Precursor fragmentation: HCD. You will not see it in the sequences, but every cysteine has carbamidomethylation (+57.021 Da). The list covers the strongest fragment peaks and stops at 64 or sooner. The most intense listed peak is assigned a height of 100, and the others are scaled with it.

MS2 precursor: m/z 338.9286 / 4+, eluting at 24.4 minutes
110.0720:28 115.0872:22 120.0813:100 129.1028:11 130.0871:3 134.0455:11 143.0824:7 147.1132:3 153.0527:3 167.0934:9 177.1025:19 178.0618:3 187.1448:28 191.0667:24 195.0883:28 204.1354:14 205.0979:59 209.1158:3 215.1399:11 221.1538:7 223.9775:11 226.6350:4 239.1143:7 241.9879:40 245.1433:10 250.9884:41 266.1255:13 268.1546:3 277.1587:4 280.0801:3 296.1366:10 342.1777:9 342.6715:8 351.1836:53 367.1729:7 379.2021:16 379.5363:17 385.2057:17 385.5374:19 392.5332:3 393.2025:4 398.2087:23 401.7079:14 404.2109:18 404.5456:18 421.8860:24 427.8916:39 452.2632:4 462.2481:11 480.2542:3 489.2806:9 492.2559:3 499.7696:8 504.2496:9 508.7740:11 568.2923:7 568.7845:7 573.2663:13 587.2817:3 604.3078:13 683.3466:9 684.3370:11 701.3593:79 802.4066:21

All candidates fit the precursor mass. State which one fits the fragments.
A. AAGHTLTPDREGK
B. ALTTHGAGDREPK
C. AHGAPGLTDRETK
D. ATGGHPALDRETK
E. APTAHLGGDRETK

Answer A: AAGHTLTPDREGK. Per candidate, the matched b and y ions number 15 for A, 4 for B, 4 for C, 2 for D and 2 for E.

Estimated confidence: 0.99
Fragment ions:
701.36,y6
351.18,y6++
427.89,y12+++
195.09,int. GH
187.14,int. TL-CO
110.07,immonium H
115.09,a2
802.41,y7
385.54,y10+++ isotope
404.55,y11+++ isotope
404.21,y11+++
385.21,y10+++
204.14,y2
401.71,y7++
266.13,int. AGH
604.31,y5
508.77,y9++
129.10,y1-H2O
215.14,int. TL
684.34,y6-NH3
245.14,y4++
296.14,int. GHT
342.18,y6-H2O++
167.09,y3++
683.35,y6-H2O
489.28,y4
342.67,y6-NH3++
499.77,y9-H2O++
568.78,y10-NH3++
239.11,int. HT
367.17,int. AGHT
568.29,y10-H2O++
143.08,b2
147.11,y1
130.09,y1-NH3
587.28,y5-NH3